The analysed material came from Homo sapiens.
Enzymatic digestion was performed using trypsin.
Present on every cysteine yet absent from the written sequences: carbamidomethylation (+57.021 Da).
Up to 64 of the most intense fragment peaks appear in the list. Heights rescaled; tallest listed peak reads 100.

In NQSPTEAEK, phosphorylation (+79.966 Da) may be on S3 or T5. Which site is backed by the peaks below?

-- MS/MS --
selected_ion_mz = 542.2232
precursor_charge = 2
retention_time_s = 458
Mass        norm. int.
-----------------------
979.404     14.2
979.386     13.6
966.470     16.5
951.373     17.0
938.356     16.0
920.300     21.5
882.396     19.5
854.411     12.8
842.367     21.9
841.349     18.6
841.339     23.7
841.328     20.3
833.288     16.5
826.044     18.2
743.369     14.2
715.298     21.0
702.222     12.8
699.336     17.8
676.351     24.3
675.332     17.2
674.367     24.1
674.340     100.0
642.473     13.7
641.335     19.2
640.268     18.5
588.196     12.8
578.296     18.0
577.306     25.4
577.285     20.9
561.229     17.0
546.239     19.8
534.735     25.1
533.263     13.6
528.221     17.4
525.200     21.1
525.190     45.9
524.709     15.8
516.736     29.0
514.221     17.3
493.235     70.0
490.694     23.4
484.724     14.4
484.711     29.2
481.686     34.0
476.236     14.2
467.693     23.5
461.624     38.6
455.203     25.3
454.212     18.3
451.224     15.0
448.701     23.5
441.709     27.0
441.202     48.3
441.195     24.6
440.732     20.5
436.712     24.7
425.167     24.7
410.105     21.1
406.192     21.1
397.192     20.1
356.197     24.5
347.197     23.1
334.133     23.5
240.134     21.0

The site turns out to be S3: NQS(+79.97)PTEAEK. When tested against b3 at 410.105, y5 at 577.285 and y6 at 674.340, the placement at S3 holds and the placement at T5 does not.

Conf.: 0.99
Fragment matches: {"y6": 674.340, "precursor-H3PO4 2+": 493.235, "y7": 841.339, "y3": 347.197, "b8-NH3": 920.300, "b3": 410.105, "y5": 577.285, "y8-H2O": 951.373, "y4": 476.236, "y7-H3PO4": 743.369}